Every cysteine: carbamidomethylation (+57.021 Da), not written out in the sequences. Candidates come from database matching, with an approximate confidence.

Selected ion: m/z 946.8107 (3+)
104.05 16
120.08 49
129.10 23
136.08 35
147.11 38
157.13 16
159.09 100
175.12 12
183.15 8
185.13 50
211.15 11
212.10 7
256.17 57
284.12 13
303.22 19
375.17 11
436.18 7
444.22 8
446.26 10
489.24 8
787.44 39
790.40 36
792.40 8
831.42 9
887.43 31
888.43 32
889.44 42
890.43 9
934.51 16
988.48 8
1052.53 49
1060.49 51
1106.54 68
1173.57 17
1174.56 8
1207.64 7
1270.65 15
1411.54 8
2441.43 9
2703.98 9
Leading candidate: LPYVETGGDQLIFGNGAGDFPLMDALK [0.90]
Modified residues: none | Theoretical neutral mass: 2837.3946 Da | Precursor mass error: +5.5 ppm | Matched intensity: 40% | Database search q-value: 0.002 | Source protein: ATP-dependent DEAD/H RNA helicase, putative (Tb03.48O8.220, Q582X2) | Organism: Trypanosoma brucei | Residues whose order the peaks leave open: L1-P2, Y3-Q10, I12-A17, G18-D19, P21-M23, D24-L26
Annotated peaks:
104.05 16 M immonium
120.08 49 F immonium
129.10 23 y1-H2O
136.08 35 Y immonium
147.11 38 y1
157.13 16 n/a
159.09 100 n/a
175.12 12 n/a
183.15 8 a2
185.13 50 n/a
211.15 11 b2
212.10 7 n/a
256.17 57 n/a
284.12 13 n/a
303.22 19 n/a
375.17 11 n/a
436.18 7 n/a
444.22 8 n/a
446.26 10 y4
489.24 8 n/a
787.44 39 y7
790.40 36 n/a
792.40 8 n/a
831.42 9 n/a
887.43 31 n/a
888.43 32 n/a
889.44 42 n/a
890.43 9 n/a
934.51 16 y8
988.48 8 n/a
1052.53 49 n/a
1060.49 51 b10
1106.54 68 y10
1173.57 17 b11
1174.56 8 y23-H2O++
1207.64 7 n/a
1270.65 15 n/a
1411.54 8 n/a
2441.43 9 n/a
2703.98 9 n/a

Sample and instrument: Species of origin: Trypanosoma brucei. The sample was digested using trypsin. Spectra from Q Exactive. The software merged each recognised isotope cluster into one peak at charge 1.